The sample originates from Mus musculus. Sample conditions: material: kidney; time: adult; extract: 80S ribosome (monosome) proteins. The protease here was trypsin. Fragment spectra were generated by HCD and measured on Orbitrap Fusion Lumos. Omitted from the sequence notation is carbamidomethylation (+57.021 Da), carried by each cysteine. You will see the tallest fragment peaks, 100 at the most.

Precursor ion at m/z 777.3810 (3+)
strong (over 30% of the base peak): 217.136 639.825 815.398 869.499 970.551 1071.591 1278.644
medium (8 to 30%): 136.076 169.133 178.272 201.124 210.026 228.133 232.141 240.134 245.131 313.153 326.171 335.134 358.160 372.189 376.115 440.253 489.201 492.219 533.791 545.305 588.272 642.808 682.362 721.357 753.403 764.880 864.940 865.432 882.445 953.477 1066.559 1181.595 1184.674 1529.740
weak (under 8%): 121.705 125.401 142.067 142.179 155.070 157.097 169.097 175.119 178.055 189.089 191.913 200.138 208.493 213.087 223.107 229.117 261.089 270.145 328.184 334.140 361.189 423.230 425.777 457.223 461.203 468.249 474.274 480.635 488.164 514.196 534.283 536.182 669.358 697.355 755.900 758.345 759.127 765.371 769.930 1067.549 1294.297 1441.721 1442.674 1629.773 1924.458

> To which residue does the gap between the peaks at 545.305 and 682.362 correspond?
The difference is 137.057, which corresponds to histidine (H), residue mass 137.059.

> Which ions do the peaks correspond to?
- 175.12: y1 +R
- 232.14: y2 +G
- 361.19: y3 +E
- 474.27: y4 +L
- 545.31: y5 +A
- 682.36: y6 +H
- 753.40: y7 +A
- 882.45: y8 +E
- 953.48: y9 +A
- 1066.56: y10 +L
- 533.79: y10(2+)
- 1181.60: y11 +D
- 1278.64: y12 +P
- 639.83: y12(2+)
- 1441.72: y13 +Y
- 721.36: y13(2+)
- 764.88: y14(2+) +S
- 1629.77: y15 +T
- 815.40: y15(2+)
- 864.94: y16(2+) +V
- 245.13: b2 +IM
- 489.20: b4 +ED
- 865.43: y8-NH3
- 217.14: a2
- 189.09: int TS
- 201.12: int VT
- 213.09: int PD
- 229.12: int DL
- 261.09: int ME
- 326.17: int PDL
- 358.16: int EDL
- 376.12: int MED
- 136.08: imm Y

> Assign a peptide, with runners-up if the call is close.
IMEDLVTSYPDLAEAHALEGR
Posterior probability: 99%

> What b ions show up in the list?
b2 and b4.

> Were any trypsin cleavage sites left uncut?
No.

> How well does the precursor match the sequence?
m/z calculated: 777.3826. Resulting error: -2.1 ppm.

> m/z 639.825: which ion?
mz=639.825; ion=y12(2+); description=the last 12 residues (PDLAEAHALEGR), charge 2+